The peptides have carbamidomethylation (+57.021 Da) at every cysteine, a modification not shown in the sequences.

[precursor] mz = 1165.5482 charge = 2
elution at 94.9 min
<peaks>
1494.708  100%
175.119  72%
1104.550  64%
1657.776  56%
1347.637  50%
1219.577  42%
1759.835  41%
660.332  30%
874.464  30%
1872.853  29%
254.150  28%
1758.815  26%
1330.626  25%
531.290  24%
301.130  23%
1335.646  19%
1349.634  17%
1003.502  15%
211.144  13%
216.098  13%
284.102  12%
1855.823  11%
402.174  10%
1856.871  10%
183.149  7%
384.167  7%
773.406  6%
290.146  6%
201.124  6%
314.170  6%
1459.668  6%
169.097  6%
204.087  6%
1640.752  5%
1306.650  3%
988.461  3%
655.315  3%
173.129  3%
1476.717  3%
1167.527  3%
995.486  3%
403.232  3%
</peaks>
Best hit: ASIWNTYFQDTETIEQIDR, probability 99%
Mods: none
Formula: C103H152N26O36
Backbone bonds with an ion: 15 of 18
Measured neutral mass: 2329.082 Da
Stretches of unproven order: A1-W4
Peak labels:
  1494.71 y12
  175.12 y1
  1104.55 y9
  1657.78 y13
  1347.64 y11
  1219.58 y10
  660.33 y5
  874.46 y7
  1872.85 y15
  254.15 b3-H2O
  1758.82 y14
  1330.63 y11-NH3
  531.29 y4
  301.13 int. WN
  1003.50 y8
  216.10 int. NT
  1855.82 y15-NH3
  402.17 int. WNT
  384.17 int. WNT-H2O
  773.41 y6
  290.15 y2
  201.12 int. SI
  1640.75 y13-NH3
  655.32 b6-H2O
  173.13 int. SI-CO
  1476.72 y12-H2O
  403.23 y3

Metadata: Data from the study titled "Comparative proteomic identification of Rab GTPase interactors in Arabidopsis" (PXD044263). The sample originates from Arabidopsis thaliana. Recorded for this sample: strain: Col-0; material: roots; treatment: naphthyl acetic acid; dose: 5 µM; time: 3 days after treatment (17 days growth); medium: 0.3x Murashige and Skoog, 1% sucrose, liquid; extract: anti-GFP co-immunoprecipitation of crosslinked microsomes. Enzymatic digestion was performed using trypsin. Spectra were acquired on Q Exactive.